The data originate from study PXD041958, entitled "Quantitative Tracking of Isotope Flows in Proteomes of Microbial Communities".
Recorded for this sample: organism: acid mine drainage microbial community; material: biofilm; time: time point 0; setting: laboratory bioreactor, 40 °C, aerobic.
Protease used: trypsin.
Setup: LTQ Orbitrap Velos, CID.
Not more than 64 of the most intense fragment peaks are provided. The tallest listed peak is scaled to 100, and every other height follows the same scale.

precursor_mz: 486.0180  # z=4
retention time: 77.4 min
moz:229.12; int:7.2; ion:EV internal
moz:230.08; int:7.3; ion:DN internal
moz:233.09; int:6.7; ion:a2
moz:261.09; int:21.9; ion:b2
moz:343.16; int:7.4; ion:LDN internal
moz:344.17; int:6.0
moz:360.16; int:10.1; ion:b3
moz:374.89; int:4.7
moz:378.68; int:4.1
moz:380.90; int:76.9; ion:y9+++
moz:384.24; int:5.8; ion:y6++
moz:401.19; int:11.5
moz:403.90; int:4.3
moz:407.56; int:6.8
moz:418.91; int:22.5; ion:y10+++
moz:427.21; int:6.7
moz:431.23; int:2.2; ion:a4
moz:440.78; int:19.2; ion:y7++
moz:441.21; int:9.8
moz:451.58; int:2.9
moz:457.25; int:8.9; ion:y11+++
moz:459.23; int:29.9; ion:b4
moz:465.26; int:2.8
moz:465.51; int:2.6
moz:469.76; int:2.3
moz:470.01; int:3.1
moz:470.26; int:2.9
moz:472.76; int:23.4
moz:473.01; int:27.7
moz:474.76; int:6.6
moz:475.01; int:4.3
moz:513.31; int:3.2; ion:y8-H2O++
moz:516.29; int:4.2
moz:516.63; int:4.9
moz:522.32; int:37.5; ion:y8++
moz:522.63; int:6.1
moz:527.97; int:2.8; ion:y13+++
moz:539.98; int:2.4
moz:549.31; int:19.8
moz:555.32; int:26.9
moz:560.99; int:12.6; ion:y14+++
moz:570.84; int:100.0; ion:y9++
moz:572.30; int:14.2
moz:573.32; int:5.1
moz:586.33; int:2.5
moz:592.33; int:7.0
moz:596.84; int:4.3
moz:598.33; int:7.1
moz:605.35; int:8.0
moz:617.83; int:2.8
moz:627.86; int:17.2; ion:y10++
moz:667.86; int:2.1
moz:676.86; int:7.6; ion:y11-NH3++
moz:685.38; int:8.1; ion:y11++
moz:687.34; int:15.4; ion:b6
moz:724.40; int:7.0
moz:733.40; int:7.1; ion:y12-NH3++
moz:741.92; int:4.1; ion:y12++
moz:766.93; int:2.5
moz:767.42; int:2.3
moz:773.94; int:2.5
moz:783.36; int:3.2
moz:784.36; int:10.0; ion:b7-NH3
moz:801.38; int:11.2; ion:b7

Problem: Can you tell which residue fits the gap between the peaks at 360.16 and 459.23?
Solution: The two peaks differ by 99.07; this matches valine (V), residue mass 99.07.

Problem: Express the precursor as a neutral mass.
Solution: Evaluating 4 × (m/z − 1.00728) gives 1940.043 Da.

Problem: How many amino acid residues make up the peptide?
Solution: 16 residues.

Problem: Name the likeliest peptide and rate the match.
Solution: MEVVLDNPYILIHEKK (very high, 99%)